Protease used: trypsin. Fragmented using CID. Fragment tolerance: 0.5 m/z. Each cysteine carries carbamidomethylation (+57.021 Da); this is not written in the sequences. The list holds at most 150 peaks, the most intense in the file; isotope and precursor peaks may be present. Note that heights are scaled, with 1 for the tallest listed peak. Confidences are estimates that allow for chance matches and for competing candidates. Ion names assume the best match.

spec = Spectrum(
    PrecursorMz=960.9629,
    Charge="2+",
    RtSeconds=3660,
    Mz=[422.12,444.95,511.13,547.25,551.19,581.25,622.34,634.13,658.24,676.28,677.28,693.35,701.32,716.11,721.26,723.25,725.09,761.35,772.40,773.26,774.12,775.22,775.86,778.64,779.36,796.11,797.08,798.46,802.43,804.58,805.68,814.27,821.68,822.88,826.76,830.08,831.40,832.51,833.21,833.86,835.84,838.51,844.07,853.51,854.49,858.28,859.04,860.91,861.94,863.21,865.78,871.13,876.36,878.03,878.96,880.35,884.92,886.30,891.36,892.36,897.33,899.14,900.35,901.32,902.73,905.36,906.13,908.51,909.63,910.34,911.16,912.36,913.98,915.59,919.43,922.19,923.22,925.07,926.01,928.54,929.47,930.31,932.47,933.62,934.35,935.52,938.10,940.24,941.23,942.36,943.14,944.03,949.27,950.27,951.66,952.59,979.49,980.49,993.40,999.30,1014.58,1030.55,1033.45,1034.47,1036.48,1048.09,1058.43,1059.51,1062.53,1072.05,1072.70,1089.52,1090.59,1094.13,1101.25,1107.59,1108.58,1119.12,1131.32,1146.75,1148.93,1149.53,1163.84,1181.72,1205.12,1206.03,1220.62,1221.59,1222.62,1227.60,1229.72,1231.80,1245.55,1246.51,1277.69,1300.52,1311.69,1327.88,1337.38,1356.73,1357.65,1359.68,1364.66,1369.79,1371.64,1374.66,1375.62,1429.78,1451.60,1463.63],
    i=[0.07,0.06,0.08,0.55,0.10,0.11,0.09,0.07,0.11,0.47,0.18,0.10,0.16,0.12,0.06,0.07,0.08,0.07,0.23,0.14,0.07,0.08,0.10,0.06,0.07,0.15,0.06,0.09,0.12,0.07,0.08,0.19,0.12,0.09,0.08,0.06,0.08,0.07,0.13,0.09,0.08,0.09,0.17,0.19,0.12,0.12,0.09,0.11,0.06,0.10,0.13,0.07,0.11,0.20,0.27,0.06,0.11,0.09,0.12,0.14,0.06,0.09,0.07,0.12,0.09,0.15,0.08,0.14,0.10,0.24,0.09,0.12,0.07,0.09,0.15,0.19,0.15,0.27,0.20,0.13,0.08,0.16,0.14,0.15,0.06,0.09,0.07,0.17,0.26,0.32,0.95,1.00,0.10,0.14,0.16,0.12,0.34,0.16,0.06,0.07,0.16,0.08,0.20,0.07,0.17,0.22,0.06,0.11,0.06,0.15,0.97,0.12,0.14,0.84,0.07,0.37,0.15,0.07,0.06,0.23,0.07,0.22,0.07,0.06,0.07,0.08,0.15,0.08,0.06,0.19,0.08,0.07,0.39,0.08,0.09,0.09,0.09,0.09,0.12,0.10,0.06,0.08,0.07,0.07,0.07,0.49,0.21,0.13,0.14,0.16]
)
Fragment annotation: 547.25 = y_5, 658.24 = y_6-H2O, 676.28 = y_6, 677.28 = y_6 13C, 701.32 = b_6, 775.22 = y_7, 853.51 = y_15^2, 905.36 = y_8-NH3, 942.36 = b_8, 979.49 = y_9, 980.49 = y_9 13C, 1089.52 = y_10-H2O, 1107.59 = y_10, 1108.58 = y_10 13C, 1220.62 = y_11, 1221.59 = y_11 13C, 1227.60 = b_11-H2O, 1245.55 = b_11, 1246.51 = b_11 13C, 1374.66 = b_12, 1375.62 = b_12 13C, 1463.63 = y_13
Top hit: SQIEDQIQGFVEPSSEK
Chance of being right: 0.99
Other contenders: none in contention
Chemical formula: C82H129N21O32
Mass error: -0.0 ppm
Explained intensity: 23%
Cleavages seen: 8 of 16
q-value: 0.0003
Measured neutral mass: 1919.911 Da
Order not shown by the fragments: S1-Q2, I3-E4, D5-Q6, G9-F10, P13-K17